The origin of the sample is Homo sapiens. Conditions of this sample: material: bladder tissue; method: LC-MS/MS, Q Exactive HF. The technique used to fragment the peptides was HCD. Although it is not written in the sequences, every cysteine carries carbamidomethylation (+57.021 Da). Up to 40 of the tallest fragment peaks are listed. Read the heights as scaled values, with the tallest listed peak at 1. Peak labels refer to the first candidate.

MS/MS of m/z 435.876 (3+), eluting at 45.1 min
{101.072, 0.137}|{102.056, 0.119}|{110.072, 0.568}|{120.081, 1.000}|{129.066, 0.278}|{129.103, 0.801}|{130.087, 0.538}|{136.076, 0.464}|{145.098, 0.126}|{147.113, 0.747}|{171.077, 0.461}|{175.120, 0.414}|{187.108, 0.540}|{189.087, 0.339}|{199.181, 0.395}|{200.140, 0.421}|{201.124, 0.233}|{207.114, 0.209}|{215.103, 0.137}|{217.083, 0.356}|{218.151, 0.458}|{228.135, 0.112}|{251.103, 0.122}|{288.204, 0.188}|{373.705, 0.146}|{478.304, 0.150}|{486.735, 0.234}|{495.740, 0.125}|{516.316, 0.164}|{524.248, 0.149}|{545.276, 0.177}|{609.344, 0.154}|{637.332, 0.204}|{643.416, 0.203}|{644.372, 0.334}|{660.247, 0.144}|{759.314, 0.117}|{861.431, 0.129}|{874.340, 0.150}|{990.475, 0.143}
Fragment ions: y1 147.113 | y2 218.151 | y4 478.304 | y5 609.344 | y6^2+ 373.705 | y7 861.431 | y8 990.475 | y8^2+ 495.740 | y9^2+ 545.276 | b2 217.083 | y1-H2O 129.103 | y1-NH3 130.087 | y2-H2O 200.140 | y2-NH3 201.124 | y8-H2O^2+ 486.735 | a2 189.087 | int(DV-CO) 187.108 | int(DV) 215.103 | imm. E 102.056 | imm. H 110.072 | imm. F 120.081
Call: TDVEDHMFIAK 99%
Modified residues: none
Formula: C57H88N14O19S
Intensity explained: 63%
Cleavages seen: 8 of 10
From protein: Cytosolic 10-formyltetrahydrofolate dehydrogenase (ALDH1L1, O75891)
Species: Homo sapiens
Precursor neutral mass: 1304.606 Da